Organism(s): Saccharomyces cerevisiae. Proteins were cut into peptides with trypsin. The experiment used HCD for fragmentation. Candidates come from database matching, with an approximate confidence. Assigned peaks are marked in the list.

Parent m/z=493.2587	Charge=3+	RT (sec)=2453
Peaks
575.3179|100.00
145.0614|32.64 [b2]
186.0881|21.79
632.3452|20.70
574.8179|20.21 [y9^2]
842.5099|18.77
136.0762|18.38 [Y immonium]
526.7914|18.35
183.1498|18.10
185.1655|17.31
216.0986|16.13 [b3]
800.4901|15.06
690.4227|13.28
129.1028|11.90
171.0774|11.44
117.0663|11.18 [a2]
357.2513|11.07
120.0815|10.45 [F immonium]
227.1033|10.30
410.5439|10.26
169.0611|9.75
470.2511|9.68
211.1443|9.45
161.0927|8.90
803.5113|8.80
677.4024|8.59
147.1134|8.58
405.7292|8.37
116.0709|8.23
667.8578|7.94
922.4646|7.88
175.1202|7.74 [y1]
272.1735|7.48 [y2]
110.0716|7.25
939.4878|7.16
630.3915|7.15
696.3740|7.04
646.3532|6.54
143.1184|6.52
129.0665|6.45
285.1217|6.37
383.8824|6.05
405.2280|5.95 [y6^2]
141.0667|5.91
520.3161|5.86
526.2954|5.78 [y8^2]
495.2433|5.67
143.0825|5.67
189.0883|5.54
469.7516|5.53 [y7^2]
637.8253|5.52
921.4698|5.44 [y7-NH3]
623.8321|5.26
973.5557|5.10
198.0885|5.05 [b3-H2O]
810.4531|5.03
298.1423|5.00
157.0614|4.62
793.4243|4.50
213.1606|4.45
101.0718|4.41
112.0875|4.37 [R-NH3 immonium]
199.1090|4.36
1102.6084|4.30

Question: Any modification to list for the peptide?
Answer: No, none to report.

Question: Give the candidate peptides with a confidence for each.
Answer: SGANPLEFYARPR, secure

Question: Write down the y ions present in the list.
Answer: y1, y2, y6, y7, y8 and y9.